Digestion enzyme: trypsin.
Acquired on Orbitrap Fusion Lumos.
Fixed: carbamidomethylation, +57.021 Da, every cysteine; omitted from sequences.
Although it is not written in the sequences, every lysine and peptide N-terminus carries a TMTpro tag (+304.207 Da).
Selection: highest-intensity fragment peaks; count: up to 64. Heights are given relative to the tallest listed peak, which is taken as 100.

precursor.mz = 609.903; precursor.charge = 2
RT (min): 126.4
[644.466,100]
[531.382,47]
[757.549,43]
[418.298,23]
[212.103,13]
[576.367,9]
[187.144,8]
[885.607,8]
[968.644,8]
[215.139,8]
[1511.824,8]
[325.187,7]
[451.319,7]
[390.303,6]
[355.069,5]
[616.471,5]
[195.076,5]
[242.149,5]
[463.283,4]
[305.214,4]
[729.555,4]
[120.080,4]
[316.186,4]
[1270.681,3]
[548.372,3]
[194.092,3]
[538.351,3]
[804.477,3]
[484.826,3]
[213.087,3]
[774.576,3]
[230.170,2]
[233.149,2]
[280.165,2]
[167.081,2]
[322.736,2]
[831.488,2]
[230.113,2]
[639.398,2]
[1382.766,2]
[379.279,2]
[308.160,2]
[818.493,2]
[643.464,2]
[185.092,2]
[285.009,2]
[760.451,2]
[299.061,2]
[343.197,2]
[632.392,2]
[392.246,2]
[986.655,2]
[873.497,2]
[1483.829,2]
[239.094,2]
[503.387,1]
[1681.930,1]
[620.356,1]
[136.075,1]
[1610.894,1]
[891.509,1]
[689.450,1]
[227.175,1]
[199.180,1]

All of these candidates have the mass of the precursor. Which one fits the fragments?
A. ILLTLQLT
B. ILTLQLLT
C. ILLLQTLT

ILLLQTLT, listed as C. How many b and y ions match? 5 for A, 4 for B and 7 for C.

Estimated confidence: almost certain
Marked peaks:
  233.149 y2
  418.298 b1
  531.382 b2
  644.466 b3
  757.549 b4
  885.607 b5
  986.655 b6
  215.139 y2-H2O
  316.186 y3-H2O
  968.644 b6-H2O
  390.303 a1
  503.387 a2
  616.471 a3
  729.555 a4
  199.180 internal-LL-CO
  212.103 internal-QT-H2O
  227.175 internal-LL
  230.113 internal-QT
  242.149 internal-LQ
  325.187 internal-LQT-H2O
  343.197 internal-LQT
  305.214 tag ion